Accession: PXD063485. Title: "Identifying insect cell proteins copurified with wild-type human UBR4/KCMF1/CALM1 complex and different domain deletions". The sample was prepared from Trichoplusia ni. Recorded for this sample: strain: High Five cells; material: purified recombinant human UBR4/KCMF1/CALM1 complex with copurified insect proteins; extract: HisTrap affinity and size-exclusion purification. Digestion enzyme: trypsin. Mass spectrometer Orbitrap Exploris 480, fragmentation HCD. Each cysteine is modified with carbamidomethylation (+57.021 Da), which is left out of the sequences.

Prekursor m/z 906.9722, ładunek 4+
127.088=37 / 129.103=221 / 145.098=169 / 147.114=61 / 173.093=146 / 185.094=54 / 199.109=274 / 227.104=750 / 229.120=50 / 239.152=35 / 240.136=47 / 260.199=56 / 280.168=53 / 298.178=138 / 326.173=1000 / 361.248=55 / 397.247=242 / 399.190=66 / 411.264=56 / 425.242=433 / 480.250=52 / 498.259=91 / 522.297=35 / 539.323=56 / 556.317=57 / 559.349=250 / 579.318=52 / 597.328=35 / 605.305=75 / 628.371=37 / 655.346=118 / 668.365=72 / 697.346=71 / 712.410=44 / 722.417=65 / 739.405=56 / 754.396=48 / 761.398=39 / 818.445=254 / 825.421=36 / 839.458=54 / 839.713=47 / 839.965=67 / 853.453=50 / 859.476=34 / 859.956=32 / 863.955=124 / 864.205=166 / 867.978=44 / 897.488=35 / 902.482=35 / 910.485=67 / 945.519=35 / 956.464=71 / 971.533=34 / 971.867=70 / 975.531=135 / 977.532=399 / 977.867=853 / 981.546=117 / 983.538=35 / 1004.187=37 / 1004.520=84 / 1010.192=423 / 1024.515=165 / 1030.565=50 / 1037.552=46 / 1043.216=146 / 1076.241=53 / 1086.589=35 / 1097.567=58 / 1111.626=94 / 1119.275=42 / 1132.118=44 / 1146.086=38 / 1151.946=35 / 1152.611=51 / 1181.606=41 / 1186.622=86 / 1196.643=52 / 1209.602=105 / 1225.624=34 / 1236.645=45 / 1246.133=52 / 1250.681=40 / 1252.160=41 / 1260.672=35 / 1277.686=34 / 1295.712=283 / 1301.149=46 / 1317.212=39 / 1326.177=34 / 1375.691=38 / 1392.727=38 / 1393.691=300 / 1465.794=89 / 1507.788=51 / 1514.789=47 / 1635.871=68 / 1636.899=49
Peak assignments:
147.114: y1
260.199: y2
361.248: y3
559.349: y5
825.421: y7
956.464: y8
1209.602: y11
605.305: y11^2
1393.691: y13
697.346: y13^2
761.398: y14^2
1024.515: y19^2
1514.789: y28^2
1010.192: y28^3
1043.216: y29^3
1076.241: y30^3
863.955: y32^4
173.093: b2
399.190: b4
498.259: b5
597.328: b6
129.103: y1-H2O
628.371: y6-H3PO4
1111.626: y11-H3PO4
556.317: y11-H3PO4^2
1295.712: y13-H3PO4
712.410: y14-H3PO4^2
975.531: y19-H3PO4^2
1132.118: y22-H3PO4^2
1196.643: y23-H3PO4^2
1260.672: y24-H3PO4^2
1301.149: y24-NH3^2
1317.212: y25-H3PO4^2
1465.794: y28-H3PO4^2
480.250: b5-H2O
579.318: b6-H2O
145.098: a2
902.482: p-H2O^4
280.168: internal-PSL-H2O
298.178: internal-PSL
326.173: internal-PEV
397.247: internal-VPSL
411.264: internal-PSLL
425.242: internal-PEVV
522.297: internal-PEVVP
539.323: internal-PSLLQ
655.346: internal-PATEQK
668.365: internal-PSLLQE
864.205: y32^4 iso1
Matches: {"ATPEVVPSLLQEANKPATEQKPSPGVMVS(ph)PTTLK": "90%"}
Calculated mass: 3623.8522 Da
Precursor error: +2.1 ppm
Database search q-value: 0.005
Protein match: RE1-silencing transcription factor-like isoform X4 (LOC113493546, A0A7E5VGK3)
Protein positions: 890-923
Species: Trichoplusia ni
Observed mass: 3623.860 Da
Residues whose order the peaks leave open: A1-T2, P3-E4, P7-K15, P16-Q20, P22-S23, P24-V26, V28-S29, P30-T31